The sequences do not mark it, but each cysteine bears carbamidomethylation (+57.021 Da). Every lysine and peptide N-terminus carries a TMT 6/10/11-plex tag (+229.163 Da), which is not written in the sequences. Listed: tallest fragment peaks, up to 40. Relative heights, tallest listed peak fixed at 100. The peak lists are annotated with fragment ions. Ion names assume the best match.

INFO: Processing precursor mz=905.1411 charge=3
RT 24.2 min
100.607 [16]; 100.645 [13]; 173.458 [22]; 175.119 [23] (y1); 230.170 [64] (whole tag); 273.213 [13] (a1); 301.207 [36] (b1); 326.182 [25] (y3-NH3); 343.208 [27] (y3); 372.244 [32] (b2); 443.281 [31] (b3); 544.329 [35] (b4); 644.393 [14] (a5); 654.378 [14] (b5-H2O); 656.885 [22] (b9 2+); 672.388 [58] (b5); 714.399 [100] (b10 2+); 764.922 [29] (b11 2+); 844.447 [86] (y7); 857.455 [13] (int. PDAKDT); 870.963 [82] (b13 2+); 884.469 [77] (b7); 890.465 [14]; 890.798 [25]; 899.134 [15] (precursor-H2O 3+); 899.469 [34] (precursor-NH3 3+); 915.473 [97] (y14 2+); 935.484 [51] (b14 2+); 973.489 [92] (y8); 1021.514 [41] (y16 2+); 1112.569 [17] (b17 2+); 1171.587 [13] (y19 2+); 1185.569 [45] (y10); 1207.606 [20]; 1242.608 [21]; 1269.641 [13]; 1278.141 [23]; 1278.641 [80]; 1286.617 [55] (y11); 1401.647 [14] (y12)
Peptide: AAATQPDAKDTPDEPWAFPAR
Match probability: 99%
Not ruled out: nothing close
Formula: C116[13C]8H187N29[15N]2O37; Calculated monoisotopic mass: 2712.3913 Da; Mass error: +3.7 ppm; Bond coverage: 14 of 20; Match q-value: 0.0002; Precursor neutral mass: 2712.401 Da; Order not fixed by the main ion series: P6-D7, A8-K9, P12-D13, P15-A17, P19-A20

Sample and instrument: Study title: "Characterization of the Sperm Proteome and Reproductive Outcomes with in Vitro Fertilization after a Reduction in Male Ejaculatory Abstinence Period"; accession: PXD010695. The sample was taken from Homo sapiens. Experimental condition: material: sperm from semen; clinical group: normal. Digestion protease: trypsin. MS instrument: Orbitrap Fusion | fragmentation: HCD.